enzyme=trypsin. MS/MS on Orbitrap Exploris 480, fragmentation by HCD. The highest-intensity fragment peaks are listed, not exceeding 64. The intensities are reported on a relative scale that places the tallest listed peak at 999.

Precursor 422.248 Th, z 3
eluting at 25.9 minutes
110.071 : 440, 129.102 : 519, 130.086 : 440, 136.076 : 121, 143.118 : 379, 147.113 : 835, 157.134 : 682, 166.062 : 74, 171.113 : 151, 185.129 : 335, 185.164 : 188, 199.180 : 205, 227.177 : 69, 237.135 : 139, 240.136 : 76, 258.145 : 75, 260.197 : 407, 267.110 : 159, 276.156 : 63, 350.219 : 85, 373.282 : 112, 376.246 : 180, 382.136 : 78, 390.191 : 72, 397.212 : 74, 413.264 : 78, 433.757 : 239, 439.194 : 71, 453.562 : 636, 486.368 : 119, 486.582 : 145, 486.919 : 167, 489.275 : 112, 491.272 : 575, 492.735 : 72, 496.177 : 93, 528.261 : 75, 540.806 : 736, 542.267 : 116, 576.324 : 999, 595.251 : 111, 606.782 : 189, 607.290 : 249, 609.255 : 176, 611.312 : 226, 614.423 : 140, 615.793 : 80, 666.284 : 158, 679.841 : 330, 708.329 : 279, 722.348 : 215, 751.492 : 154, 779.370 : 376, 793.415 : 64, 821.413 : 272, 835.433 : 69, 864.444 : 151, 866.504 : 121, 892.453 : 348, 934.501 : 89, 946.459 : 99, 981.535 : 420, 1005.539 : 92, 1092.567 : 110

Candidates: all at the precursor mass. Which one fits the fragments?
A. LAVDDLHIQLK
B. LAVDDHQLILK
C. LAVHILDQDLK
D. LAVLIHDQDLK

B
The counts of b and y ions that match are 12 for A, 18 for B, 8 for C and 8 for D.

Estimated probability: 0.99
Matched peaks:
- immonium H, 110.071
- y1-H2O+, 129.102
- y1-NH3+, 130.086
- int(AV-CO), 143.118
- y1+, 147.113
- a2+, 157.134
- int(AV), 171.113
- b2+, 185.129
- int(LI-CO), 199.180
- int(LI), 227.177
- y2+, 260.197
- y3+, 373.282
- y6++, 376.246
- b7++, 390.191
- y7++, 433.757
- y4+, 486.368
- y8++, 491.272
- int(DDHQ), 496.177
- y9++, 540.806
- y10++, 576.324
- y5+, 614.423
- y6+, 751.492
- b7+, 779.370
- y7+, 866.504
- b8+, 892.453
- y8+, 981.535
- b9+, 1005.539